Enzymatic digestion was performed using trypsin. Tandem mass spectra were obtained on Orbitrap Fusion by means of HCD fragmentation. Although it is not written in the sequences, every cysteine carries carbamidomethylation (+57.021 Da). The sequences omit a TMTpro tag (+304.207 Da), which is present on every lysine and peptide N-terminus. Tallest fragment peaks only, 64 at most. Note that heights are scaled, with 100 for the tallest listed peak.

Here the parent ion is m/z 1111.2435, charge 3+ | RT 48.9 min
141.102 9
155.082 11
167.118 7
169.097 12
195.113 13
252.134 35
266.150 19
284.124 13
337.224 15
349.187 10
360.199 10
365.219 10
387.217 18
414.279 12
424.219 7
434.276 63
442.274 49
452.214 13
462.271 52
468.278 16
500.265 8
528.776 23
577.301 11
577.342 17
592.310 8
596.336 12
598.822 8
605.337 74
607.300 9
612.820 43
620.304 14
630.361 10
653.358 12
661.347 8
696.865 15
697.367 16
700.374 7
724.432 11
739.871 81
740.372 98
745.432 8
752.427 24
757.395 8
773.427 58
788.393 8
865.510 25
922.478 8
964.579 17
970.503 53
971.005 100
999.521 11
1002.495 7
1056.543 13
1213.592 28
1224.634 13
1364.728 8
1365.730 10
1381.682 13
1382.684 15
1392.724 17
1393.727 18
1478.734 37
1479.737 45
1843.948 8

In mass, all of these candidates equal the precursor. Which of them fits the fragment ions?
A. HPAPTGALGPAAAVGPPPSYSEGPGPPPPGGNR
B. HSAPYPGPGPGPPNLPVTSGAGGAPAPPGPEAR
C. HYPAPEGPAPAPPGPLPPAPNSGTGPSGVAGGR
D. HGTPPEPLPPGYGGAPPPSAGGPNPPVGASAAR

C, peptide HYPAPEGPAPAPPGPLPPAPNSGTGPSGVAGGR.

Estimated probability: 99%
Marked peaks:
360.199 → y4
700.374 → y8
757.395 → y9
1002.495 → y12
1213.592 → y14
607.300 → y14^2+
1381.682 → y16
1478.734 → y17
739.871 → y17^2+
970.503 → y22^2+
442.274 → b1
605.337 → b2
773.427 → b4
387.217 → b4^2+
999.521 → b6
500.265 → b6^2+
1056.543 → b7
528.776 → b7^2+
577.301 → b8^2+
1224.634 → b9
612.820 → b9^2+
661.347 → b10^2+
1392.724 → b11
696.865 → b11^2+
740.372 → y9-NH3
414.279 → a1
577.342 → a2
745.432 → a4
1364.728 → a11
141.102 → internal PA-CO
155.082 → internal GP
167.118 → internal PP-CO
169.097 → internal PA
195.113 → internal PP
252.134 → internal PPG
266.150 → internal PAP
284.124 → internal PEG
349.187 → internal PPGP
365.219 → internal PGPL
452.214 → internal PAPEG
462.271 → internal PPGPL
697.367 → b11^2+ iso1
971.005 → y22^2+ iso1
1365.730 → a11 iso1
1382.684 → y16 iso1
1393.727 → b11 iso1
1479.737 → y17 iso1